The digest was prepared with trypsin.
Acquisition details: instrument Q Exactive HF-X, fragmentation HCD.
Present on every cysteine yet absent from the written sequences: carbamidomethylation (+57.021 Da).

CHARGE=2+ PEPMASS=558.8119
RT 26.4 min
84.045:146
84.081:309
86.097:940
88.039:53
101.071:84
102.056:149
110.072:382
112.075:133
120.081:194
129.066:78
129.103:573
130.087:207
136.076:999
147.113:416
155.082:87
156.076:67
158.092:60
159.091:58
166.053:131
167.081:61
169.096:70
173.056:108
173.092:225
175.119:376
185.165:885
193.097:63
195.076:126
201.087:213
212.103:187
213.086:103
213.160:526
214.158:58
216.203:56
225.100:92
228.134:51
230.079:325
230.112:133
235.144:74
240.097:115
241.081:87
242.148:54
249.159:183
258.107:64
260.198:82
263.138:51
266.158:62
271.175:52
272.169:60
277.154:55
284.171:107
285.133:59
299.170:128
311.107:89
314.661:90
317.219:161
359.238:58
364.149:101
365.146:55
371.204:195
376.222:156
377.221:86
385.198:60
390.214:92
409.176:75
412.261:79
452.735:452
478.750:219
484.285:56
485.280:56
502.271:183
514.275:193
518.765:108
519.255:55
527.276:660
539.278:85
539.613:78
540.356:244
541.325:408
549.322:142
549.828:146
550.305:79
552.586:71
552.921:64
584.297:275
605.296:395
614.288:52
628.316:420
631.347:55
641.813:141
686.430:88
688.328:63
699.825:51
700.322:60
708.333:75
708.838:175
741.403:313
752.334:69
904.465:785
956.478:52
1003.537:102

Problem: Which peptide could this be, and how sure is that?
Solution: IVYINHTTR
Conf.: firm

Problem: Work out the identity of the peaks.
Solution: 136.08 [imm Y]; 86.10 [imm L/I]; 185.17 [a2]; 904.47 [y7]; 213.16 [b2]; 452.74 [y7++]; 628.32 [y5]; 110.07 [imm H]; 175.12 [y1]; 741.40 [y6]; 371.20 [y6++]; 514.28 [y4]; 502.27 [y8++]; 249.16 [internal YI-CO]; 376.22 [b3]; 1003.54 [y8]; 314.66 [y5++]; 550.31 [p-NH3++]; 235.14 [internal VY-CO]; 158.09 [y1-NH3]; 277.15 [internal YI]; 228.13 [internal IN]; 263.14 [internal VY]

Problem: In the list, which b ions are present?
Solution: b2 and b3.